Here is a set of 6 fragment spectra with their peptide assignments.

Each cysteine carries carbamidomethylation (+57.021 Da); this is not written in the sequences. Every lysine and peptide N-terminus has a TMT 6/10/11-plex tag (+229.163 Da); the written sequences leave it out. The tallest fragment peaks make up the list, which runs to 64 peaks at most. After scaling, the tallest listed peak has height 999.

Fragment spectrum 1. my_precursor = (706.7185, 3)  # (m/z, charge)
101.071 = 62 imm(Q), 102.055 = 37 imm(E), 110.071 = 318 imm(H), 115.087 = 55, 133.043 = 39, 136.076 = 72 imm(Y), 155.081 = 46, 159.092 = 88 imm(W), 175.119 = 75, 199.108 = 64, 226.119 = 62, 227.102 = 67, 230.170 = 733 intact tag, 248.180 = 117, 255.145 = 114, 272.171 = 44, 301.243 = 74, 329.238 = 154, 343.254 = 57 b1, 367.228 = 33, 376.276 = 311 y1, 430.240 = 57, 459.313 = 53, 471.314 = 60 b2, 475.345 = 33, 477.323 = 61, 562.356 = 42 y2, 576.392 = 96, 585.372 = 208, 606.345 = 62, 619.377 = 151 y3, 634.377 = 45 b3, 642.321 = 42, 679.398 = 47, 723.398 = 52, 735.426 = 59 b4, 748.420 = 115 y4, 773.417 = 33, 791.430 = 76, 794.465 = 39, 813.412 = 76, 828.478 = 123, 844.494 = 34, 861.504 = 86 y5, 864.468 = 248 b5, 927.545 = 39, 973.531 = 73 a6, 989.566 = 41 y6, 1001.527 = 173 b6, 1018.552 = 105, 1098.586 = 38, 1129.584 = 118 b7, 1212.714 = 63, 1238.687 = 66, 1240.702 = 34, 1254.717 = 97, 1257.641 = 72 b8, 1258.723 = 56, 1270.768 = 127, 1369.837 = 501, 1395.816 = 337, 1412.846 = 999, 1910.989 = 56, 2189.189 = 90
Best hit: LQYTEHQQLEGWK
How sure: 99%
Molecular formula: C91[13C]8H150N22[15N]2O27
Calculated monoisotopic mass: 2117.1311 Da
Share of listed intensity explained: 39%
Species: Homo sapiens
Observed mass: 2117.134 Da

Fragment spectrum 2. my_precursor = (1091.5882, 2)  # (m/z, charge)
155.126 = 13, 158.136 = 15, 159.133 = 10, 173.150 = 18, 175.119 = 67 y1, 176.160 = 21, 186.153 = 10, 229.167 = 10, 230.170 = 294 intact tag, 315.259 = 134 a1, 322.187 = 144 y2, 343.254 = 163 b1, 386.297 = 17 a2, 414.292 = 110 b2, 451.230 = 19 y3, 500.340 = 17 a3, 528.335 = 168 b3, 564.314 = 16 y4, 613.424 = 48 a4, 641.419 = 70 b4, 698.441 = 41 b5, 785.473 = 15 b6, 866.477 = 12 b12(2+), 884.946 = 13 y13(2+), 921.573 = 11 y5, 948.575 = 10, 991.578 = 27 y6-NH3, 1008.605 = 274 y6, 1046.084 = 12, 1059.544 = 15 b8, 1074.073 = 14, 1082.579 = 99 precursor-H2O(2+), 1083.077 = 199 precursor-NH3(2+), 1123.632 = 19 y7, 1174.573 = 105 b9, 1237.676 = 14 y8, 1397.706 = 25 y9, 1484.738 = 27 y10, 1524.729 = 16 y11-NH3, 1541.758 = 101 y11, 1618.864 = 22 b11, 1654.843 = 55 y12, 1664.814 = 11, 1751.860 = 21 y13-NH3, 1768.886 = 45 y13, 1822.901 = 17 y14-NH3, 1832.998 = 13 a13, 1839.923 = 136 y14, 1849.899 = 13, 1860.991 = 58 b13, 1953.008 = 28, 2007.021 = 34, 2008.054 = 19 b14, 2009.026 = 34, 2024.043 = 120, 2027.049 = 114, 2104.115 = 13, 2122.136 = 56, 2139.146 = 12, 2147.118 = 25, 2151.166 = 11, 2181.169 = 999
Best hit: IANLGSCNDSKLEFR
How sure: 99%
Molecular formula: C88[13C]8H158N24[15N]2O29S
Calculated monoisotopic mass: 2181.1618 Da
Share of listed intensity explained: 62%
Species: Homo sapiens
Observed mass: 2181.162 Da

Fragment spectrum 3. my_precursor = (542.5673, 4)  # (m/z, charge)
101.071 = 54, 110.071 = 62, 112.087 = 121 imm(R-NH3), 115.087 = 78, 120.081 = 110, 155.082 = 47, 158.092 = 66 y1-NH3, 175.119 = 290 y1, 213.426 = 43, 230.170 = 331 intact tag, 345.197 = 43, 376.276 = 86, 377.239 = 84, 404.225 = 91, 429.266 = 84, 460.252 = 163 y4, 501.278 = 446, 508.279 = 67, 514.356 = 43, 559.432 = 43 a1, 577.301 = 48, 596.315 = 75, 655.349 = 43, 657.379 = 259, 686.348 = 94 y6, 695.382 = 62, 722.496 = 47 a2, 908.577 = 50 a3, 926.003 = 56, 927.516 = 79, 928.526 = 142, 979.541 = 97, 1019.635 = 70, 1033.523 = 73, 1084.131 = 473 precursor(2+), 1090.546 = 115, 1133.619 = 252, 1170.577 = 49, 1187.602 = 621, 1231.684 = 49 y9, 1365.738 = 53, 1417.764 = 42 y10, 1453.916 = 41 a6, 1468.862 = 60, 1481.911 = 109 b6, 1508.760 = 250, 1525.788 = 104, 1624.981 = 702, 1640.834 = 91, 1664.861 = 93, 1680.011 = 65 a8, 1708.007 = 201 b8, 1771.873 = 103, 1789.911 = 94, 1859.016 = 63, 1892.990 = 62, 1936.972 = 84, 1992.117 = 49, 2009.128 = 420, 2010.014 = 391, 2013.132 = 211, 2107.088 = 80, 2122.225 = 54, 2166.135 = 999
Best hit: KYWTSKPEPSTR
How sure: 90%
Molecular formula: C91[13C]12H162N21[15N]3O26
Calculated monoisotopic mass: 2166.2406 Da
Share of listed intensity explained: 23%
Observed mass: 2166.240 Da

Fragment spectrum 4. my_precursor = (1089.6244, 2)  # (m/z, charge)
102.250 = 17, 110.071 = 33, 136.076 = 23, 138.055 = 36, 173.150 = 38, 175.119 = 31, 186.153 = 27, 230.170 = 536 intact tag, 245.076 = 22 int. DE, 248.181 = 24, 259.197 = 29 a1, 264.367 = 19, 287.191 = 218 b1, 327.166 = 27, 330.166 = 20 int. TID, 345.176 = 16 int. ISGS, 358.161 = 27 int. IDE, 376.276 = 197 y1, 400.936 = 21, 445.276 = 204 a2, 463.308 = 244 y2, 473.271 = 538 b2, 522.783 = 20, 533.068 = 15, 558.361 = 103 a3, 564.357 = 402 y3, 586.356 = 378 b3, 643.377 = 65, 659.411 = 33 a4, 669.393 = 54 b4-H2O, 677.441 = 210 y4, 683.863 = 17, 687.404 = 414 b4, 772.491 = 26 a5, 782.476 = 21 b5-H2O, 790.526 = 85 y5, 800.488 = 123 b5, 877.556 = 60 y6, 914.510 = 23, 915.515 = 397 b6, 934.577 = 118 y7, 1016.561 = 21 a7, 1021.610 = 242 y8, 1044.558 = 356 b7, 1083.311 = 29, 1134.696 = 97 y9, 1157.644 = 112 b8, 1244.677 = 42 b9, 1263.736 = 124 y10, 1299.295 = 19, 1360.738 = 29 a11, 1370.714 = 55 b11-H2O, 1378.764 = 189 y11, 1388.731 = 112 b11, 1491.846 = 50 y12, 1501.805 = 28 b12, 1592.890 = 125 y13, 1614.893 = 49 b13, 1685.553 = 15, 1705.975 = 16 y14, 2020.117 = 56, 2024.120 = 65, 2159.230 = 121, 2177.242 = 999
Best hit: GWITIDEISGSIITSK
How sure: 99%
Molecular formula: C93[13C]8H166N20[15N]2O30
Calculated monoisotopic mass: 2177.2349 Da
Share of listed intensity explained: 78%
Species: Homo sapiens
Observed mass: 2177.234 Da

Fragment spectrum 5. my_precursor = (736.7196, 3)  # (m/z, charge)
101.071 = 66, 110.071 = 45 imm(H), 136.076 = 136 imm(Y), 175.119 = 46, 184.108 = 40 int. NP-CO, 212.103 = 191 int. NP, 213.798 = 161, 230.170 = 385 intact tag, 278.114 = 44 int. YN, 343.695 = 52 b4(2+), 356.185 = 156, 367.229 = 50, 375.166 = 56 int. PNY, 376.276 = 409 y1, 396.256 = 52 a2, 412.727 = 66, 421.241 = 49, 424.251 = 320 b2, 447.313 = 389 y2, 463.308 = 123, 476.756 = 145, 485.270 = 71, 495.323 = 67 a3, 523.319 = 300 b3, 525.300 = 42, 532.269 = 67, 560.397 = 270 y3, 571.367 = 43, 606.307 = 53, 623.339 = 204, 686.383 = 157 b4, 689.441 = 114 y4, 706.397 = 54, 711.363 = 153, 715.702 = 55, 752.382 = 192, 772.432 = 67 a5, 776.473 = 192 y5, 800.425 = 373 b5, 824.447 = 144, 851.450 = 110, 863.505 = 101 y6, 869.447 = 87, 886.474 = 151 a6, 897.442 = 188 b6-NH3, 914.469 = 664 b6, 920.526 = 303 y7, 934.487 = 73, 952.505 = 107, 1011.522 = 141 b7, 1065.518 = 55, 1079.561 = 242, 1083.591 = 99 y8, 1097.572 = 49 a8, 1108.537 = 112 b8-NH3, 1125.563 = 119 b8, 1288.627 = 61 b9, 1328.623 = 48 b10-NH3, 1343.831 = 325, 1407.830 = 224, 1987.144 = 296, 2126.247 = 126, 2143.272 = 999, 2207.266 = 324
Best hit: GHVYNNPNYGSSELAK
How sure: 99%
Molecular formula: C92[13C]8H152N24[15N]2O30
Calculated monoisotopic mass: 2207.1377 Da
Share of listed intensity explained: 54%
Species: Homo sapiens
Observed mass: 2207.137 Da

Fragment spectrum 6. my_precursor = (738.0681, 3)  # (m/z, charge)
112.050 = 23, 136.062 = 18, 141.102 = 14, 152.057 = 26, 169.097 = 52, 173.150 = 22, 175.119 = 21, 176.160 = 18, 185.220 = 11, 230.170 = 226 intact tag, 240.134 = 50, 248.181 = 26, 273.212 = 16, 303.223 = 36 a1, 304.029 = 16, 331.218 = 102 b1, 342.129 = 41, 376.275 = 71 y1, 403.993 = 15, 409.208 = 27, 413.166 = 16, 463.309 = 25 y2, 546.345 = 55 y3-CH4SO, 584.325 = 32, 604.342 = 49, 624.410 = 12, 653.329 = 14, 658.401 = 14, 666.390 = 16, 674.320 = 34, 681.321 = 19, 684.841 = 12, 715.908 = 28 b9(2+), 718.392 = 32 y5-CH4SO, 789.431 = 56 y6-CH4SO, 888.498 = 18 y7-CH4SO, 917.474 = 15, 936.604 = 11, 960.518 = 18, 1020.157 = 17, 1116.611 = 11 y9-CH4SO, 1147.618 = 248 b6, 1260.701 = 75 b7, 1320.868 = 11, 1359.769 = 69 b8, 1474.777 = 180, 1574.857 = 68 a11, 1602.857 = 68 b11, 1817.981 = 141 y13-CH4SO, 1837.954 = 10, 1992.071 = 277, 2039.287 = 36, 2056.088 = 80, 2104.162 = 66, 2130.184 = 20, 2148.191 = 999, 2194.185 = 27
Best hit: TPSCKDIVAGDM(+15.99)SK
How sure: 99%
Molecular formula: C85[13C]12H165N20[15N]3O30S2
Calculated monoisotopic mass: 2211.1848 Da
Share of listed intensity explained: 36%
Species: Homo sapiens
Observed mass: 2211.182 Da

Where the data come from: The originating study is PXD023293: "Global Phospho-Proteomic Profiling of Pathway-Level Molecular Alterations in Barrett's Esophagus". The sample under study is from Homo sapiens. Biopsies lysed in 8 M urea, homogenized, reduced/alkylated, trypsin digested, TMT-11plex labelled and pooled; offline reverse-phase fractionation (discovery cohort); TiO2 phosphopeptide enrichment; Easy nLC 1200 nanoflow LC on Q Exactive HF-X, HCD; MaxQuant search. The peptides come from proteins digested with trypsin. The spectra were recorded on Q Exactive HF-X. Where isotope peaks gave a fragment's charge, it was converted to its singly charged m/z.